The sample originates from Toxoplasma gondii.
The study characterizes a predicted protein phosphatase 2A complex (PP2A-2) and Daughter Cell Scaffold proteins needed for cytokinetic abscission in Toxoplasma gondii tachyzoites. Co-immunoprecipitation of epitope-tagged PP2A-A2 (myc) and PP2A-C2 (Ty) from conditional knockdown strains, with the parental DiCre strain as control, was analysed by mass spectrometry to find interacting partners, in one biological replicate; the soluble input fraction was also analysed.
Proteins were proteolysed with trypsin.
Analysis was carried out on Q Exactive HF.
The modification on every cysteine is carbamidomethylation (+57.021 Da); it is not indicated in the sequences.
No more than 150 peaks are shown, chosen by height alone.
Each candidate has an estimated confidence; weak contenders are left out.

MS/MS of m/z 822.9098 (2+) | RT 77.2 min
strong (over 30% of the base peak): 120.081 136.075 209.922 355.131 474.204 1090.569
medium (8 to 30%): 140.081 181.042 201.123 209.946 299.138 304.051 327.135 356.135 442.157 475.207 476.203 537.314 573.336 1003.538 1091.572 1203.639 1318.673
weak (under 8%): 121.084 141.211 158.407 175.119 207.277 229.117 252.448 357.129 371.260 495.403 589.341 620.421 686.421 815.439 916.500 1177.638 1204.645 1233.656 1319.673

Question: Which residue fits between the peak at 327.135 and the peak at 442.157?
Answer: The gap is 115.022, which matches aspartate (D), residue mass 115.027.

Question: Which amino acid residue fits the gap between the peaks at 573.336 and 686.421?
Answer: The spacing comes out at 113.085. That corresponds to leucine or isoleucine (L/I), residue mass 113.084.

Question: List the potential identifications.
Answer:
1) YYDLSSTEIGELVR - 99%

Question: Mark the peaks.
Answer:
136.075  imm Y
175.119  y1
299.138  a2
327.135  b2
442.157  b3
573.336  y5
686.421  y6
916.500  y8
1003.538  y9
1090.569  y10
1091.572  y10 13C
1203.639  y11
1204.645  y11 13C
1318.673  y12
1319.673  y12 13C